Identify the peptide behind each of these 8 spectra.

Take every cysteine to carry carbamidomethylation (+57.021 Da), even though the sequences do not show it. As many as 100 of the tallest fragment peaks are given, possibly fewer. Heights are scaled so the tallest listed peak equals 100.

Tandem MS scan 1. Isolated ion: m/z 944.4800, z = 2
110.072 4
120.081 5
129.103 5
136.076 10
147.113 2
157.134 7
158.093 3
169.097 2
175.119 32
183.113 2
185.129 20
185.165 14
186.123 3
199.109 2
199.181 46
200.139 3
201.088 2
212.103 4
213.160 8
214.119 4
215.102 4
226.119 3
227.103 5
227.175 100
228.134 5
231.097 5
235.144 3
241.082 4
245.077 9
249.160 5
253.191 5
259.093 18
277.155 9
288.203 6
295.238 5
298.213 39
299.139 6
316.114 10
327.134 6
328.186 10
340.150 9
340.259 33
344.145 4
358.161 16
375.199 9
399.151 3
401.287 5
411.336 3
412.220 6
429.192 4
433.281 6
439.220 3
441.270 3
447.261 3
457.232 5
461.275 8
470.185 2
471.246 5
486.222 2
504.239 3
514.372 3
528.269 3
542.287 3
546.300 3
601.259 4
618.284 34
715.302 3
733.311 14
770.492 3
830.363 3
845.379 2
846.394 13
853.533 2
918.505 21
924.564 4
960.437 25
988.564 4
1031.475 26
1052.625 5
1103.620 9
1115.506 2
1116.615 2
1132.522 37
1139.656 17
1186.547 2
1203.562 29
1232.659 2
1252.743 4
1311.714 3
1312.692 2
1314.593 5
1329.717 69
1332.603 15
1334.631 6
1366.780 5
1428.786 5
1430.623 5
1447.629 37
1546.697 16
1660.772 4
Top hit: ILLVDEATANLDNEAER selected as M+2 [confident]
Calculated monoisotopic mass: 1884.9429 Da
Residues the ladder does not order: A15-E16
Peak annotations: 158.093 -> y1-NH3, 175.119 -> y1, 185.165 -> internal LV-CO, 199.181 -> a2, 200.139 -> internal NL-CO, 201.088 -> internal EA, 213.160 -> internal LV, 215.102 -> internal VD, 227.175 -> b2, 228.134 -> internal NL, 245.077 -> internal DE, 316.114 -> internal DEA, 328.186 -> internal LVD, 340.259 -> b3, 344.145 -> internal VDE, 375.199 -> y3, 441.270 -> internal LLVD, 457.232 -> internal LVDE, 504.239 -> y4, 601.259 -> y5-NH3, 618.284 -> y5, 715.302 -> y6-H2O, 733.311 -> y6, 846.394 -> y7, 960.437 -> y8, 1031.475 -> y9, 1115.506 -> y10-NH3, 1132.522 -> y10, 1203.562 -> y11, 1314.593 -> y12-H2O, 1332.603 -> y12, 1447.629 -> y13, 1546.697 -> y14

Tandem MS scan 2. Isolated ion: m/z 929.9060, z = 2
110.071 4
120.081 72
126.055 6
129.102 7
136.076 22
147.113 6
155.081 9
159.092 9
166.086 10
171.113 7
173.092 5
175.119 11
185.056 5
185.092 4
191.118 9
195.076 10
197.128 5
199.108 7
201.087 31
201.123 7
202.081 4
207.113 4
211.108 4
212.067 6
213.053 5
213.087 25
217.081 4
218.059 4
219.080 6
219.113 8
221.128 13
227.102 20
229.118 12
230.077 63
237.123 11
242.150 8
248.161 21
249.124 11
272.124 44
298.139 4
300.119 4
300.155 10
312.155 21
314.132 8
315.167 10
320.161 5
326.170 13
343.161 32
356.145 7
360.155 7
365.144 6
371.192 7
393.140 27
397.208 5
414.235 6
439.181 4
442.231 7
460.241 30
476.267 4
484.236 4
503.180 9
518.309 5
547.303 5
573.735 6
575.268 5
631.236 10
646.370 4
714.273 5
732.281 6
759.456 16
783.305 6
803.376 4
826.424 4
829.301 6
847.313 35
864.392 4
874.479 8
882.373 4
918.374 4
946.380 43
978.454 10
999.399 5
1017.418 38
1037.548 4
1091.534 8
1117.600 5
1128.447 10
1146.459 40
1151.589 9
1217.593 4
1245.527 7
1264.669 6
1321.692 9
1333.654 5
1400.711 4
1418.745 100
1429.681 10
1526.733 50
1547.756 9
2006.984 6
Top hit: PEEM(+15.99)QTDVAEVETFAF [confident]
Calculated monoisotopic mass: 1857.7979 Da
Peptide ends: one end was not made by the enzyme
Residues the ladder does not order: P1-E2, E12-F14
Peak annotations: 120.081 -> Imm-F, 166.086 -> y1, 199.108 -> a2, 219.113 -> y2-H2O, 227.102 -> b2, 237.123 -> y2, 300.155 -> internal VAE, 320.161 -> internal TFA, 356.145 -> b3, 439.181 -> b4-CH4SO, 503.180 -> b4, 631.236 -> b5, 714.273 -> b6-H2O, 732.281 -> b6, 829.301 -> b7-H2O, 847.313 -> b7, 946.380 -> b8, 999.399 -> b9-H2O, 1017.418 -> b9, 1128.447 -> b10-H2O, 1146.459 -> b10, 1245.527 -> b11

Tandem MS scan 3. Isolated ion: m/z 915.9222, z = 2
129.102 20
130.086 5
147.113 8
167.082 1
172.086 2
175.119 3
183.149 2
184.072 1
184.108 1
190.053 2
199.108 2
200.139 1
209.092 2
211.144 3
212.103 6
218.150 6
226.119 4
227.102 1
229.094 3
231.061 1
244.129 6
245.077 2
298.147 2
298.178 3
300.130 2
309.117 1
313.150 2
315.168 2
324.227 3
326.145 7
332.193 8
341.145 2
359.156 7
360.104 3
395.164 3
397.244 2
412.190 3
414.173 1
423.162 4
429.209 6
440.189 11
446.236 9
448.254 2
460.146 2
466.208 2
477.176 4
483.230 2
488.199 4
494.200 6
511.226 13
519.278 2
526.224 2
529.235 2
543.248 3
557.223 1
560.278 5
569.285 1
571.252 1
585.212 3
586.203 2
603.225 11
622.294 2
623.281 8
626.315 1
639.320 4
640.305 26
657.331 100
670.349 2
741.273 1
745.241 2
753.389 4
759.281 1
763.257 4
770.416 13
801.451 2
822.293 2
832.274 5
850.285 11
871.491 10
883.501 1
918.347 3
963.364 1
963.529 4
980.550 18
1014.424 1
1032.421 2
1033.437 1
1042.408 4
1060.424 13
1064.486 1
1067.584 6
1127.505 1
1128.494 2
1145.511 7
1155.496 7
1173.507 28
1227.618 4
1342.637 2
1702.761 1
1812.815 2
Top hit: KDDEDCSPLLPNNNAK selected as M+1 [confident]
Calculated monoisotopic mass: 1828.8261 Da
Residues the ladder does not order: K1-D2
Peak annotations: 129.102 -> y1-H2O, 130.086 -> y1-NH3, 147.113 -> y1, 183.149 -> internal PL-CO, 184.108 -> internal PN-CO, 200.139 -> y2-H2O, 211.144 -> internal PL, 212.103 -> internal PN, 218.150 -> y2, 226.119 -> b2-H2O, 227.102 -> b2-NH3, 229.094 -> internal NN, 231.061 -> internal DD, 244.129 -> b2, 245.077 -> internal DE, 298.178 -> internal SPL, 300.130 -> internal NNA, 315.168 -> y3-NH3, 324.227 -> internal PLL, 326.145 -> internal PNN, 332.193 -> y3, 341.145 -> b3-H2O, 359.156 -> b3, 360.104 -> internal DDE, 414.173 -> internal NNNA, 429.209 -> y4-NH3, 440.189 -> internal PNNN, 446.236 -> y4, 460.146 -> internal DCSP, 488.199 -> b4, 511.226 -> internal PNNNA, 543.248 -> y5-NH3, 560.278 -> y5, 585.212 -> b5-H2O, 586.203 -> b5-NH3, 603.225 -> b5, 640.305 -> y6-NH3, 657.331 -> y6, 745.241 -> b6-H2O, 753.389 -> y7-NH3, 763.257 -> b6, 770.416 -> y7, 822.293 -> a7, 832.274 -> b7-H2O, 850.285 -> b7, 883.501 -> y8, 963.529 -> y9-NH3, 980.550 -> y9, 1042.408 -> b9-H2O, 1060.424 -> b9, 1067.584 -> y10, 1145.511 -> a10, 1155.496 -> b10-H2O, 1173.507 -> b10, 1227.618 -> y11, 1342.637 -> y12

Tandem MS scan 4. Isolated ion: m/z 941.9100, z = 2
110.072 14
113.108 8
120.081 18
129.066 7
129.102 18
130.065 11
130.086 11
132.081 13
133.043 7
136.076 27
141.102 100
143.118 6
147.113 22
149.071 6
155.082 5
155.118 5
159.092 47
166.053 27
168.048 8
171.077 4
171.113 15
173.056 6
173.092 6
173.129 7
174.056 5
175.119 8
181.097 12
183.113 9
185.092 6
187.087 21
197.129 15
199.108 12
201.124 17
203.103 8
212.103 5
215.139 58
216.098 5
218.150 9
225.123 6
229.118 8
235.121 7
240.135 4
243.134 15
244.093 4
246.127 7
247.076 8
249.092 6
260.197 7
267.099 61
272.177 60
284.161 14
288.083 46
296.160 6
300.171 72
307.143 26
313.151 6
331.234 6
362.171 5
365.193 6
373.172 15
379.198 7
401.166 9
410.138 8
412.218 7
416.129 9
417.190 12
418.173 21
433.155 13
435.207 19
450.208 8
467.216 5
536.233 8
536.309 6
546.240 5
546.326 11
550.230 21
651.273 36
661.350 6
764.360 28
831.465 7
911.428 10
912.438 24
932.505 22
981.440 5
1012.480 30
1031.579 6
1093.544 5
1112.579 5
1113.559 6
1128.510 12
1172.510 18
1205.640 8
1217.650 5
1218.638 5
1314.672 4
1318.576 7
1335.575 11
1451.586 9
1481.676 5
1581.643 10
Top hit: IWMDYCTFLTDQCK selected as M+2 [confident]
Calculated monoisotopic mass: 1879.7943 Da
Residues the ladder does not order: I1-W2, M3-D4
Peak annotations: 120.081 -> Imm-F, 129.102 -> y1-H2O, 130.086 -> y1-NH3, 133.043 -> Imm-C(cam), 136.076 -> Imm-Y, 147.113 -> y1, 159.092 -> Imm-W, 272.177 -> a2, 300.171 -> b2, 307.143 -> y2, 410.138 -> internal MDY, 417.190 -> y3-H2O, 418.173 -> y3-NH3, 433.155 -> internal WMD, 435.207 -> y3, 546.240 -> b4, 550.230 -> y4, 651.273 -> y5, 764.360 -> y6, 911.428 -> y7, 912.438 -> y7 M+1, 1012.480 -> y8, 1172.510 -> y9, 1335.575 -> y10, 1581.643 -> y12

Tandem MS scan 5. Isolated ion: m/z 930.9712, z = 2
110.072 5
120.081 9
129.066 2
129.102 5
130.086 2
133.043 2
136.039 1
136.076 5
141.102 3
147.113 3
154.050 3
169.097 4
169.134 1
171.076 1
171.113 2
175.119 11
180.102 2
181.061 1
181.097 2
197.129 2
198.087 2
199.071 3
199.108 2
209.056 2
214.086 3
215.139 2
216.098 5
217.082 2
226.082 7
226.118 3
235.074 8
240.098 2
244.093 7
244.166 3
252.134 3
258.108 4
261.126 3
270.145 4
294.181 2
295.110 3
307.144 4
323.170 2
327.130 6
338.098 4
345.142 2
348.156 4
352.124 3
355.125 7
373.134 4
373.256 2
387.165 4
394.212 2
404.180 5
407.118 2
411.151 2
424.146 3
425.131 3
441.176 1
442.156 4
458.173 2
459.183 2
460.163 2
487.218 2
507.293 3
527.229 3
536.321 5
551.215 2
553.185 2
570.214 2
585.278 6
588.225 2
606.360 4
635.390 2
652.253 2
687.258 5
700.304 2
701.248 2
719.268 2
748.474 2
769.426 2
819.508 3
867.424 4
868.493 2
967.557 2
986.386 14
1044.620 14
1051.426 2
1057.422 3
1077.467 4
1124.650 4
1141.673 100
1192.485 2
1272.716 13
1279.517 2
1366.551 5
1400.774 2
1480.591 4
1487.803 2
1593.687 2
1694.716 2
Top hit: ENESQMPPQALVYVVR selected as M+1 [confident]
Calculated monoisotopic mass: 1858.9247 Da
Residues the ladder does not order: E1-N2, P8-Q9
Peak annotations: 136.076 -> Imm-Y, 175.119 -> y1, 199.071 -> internal ES-H2O, 216.098 -> a2, 217.082 -> internal ES, 226.082 -> b2-H2O, 226.118 -> internal PQ, 244.093 -> b2, 323.170 -> internal PPQ, 345.142 -> a3, 355.125 -> b3-H2O, 373.134 -> b3, 373.256 -> y3, 394.212 -> internal PPQA, 442.156 -> b4-H2O, 459.183 -> internal NESQ, 460.163 -> b4, 507.293 -> internal PPQAL, 536.321 -> y4, 570.214 -> b5-H2O, 588.225 -> b5, 606.360 -> internal PPQALV, 635.390 -> y5, 719.268 -> b6, 748.474 -> y6, 819.508 -> y7, 1044.620 -> y9, 1124.650 -> y10-NH3, 1141.673 -> y10, 1272.716 -> y11, 1400.774 -> y12, 1487.803 -> y13

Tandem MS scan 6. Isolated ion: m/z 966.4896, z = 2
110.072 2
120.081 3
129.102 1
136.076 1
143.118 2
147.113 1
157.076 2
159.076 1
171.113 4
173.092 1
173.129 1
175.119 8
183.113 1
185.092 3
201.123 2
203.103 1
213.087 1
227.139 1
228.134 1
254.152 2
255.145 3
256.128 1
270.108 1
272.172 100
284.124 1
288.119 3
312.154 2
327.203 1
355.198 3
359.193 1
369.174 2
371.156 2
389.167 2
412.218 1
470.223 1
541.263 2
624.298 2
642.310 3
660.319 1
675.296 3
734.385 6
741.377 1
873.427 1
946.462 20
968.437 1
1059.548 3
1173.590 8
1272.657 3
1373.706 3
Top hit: VATTGETVNIPDAYLDPR [confident]
Calculated monoisotopic mass: 1930.9636 Da
Peptide ends: one end was not made by the enzyme
Residues the ladder does not order: V1-A2, T3-E6, P11-D12, A13-D16
Peak annotations: 136.076 -> Imm-Y, 143.118 -> a2, 159.076 -> internal TG, 171.113 -> b2, 173.092 -> internal AT, 173.129 -> internal TV-CO, 175.119 -> y1, 183.113 -> internal TV-H2O, 185.092 -> internal PD-CO, 201.123 -> internal TV, 203.103 -> internal TT, 213.087 -> internal PD, 228.134 -> internal NI, 254.152 -> b3-H2O, 255.145 -> y2-NH3, 270.108 -> internal TGE-H2O, 272.172 -> y2, 284.124 -> internal PDA, 288.119 -> internal TGE, 327.203 -> internal VNI, 355.198 -> b4-H2O, 389.167 -> internal TTGE, 412.218 -> b5-H2O, 541.263 -> b6-H2O, 642.310 -> b7-H2O, 660.319 -> b7, 675.296 -> internal PDAYLD, 734.385 -> y6, 741.377 -> b8-H2O, 873.427 -> b9, 946.462 -> y8, 1059.548 -> y9, 1173.590 -> y10, 1272.657 -> y11, 1373.706 -> y12

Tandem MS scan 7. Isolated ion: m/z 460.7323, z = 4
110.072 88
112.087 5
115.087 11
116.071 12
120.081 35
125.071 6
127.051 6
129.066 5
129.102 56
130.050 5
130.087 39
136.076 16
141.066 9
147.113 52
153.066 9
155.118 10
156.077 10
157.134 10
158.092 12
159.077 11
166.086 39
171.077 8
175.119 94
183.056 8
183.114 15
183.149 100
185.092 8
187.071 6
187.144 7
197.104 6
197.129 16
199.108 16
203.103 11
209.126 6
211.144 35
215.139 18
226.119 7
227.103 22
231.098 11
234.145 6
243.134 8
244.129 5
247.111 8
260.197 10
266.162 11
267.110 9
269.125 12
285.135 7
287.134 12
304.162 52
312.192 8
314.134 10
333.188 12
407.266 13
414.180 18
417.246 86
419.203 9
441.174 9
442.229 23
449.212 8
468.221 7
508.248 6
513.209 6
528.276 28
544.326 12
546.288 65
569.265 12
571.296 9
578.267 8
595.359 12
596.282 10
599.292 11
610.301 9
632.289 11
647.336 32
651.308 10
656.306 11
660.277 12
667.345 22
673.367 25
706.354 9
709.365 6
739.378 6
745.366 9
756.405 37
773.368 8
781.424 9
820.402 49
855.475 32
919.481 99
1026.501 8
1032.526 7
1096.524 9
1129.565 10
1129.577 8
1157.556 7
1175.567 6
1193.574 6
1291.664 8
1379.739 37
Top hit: PLTSDHKPESTTEIER [confident]
Calculated monoisotopic mass: 1838.9010 Da
Residues the ladder does not order: P1-L2, S4-H6, K7-T11
Peak annotations: 110.072 -> Imm-H, 112.087 -> Imm-R-NH3, 158.092 -> y1-NH3, 175.119 -> y1, 183.149 -> a2, 209.126 -> y3²⁺, 211.144 -> b2, 287.134 -> y2-NH3, 304.162 -> y2, 312.192 -> b3, 314.134 -> internal PES, 417.246 -> y3, 441.174 -> internal TSDH, 442.229 -> internal KPES, 468.221 -> internal SDHK, 528.276 -> y4-H2O, 546.288 -> y4, 647.336 -> y5, 651.308 -> b6, 1175.567 -> b11-H2O, 1193.574 -> b11

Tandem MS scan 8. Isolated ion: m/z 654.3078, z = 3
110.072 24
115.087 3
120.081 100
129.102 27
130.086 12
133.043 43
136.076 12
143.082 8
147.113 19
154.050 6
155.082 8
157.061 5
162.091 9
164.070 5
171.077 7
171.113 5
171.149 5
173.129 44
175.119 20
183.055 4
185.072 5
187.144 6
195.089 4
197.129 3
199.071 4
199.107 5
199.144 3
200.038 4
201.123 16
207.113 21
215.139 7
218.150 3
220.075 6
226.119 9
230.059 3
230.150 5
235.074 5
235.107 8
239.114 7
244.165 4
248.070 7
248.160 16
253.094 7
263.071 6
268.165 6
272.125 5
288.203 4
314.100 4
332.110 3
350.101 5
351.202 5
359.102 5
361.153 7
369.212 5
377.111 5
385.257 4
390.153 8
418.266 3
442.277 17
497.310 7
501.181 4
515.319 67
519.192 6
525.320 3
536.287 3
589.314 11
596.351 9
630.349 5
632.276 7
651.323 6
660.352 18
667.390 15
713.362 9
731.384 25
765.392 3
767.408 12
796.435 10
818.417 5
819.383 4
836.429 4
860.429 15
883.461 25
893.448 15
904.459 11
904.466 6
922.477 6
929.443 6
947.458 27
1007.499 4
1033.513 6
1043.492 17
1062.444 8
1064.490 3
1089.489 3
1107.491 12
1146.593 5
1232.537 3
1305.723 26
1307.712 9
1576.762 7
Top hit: FSM(+15.99)DESVIEHHDPGLTK selected as M+3 [confident]
Calculated monoisotopic mass: 1956.8887 Da
Residues the ladder does not order: F1-S2, D4-V7, G14-L15
Peak annotations: 110.072 -> Imm-H, 120.081 -> Imm-F, 129.102 -> y1-H2O, 130.086 -> y1-NH3, 147.113 -> y1, 201.123 -> y4-NH3²⁺, 207.113 -> a2, 230.150 -> y2-H2O, 235.107 -> b2, 248.160 -> y2, 268.165 -> internal PGL, 314.100 -> internal DES-H2O, 332.110 -> internal DES, 350.101 -> internal SM(+15.99)D, 369.212 -> internal PGLT, 390.153 -> internal HHD, 418.266 -> y4, 497.310 -> y5-H2O, 515.319 -> y5, 519.192 -> internal EHHD, 630.349 -> y6, 767.408 -> y7, 904.466 -> y8, 1033.513 -> y9, 1146.593 -> y10, 1576.762 -> y14

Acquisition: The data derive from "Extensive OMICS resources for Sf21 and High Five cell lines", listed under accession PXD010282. Species in the dataset: Spodoptera frugiperda and Trichoplusia ni. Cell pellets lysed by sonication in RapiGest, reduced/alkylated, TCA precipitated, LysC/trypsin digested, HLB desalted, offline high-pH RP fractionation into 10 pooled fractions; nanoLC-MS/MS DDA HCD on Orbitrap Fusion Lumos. Proteolysis: trypsin. Charge deconvolution was applied to those fragments whose charge was readable.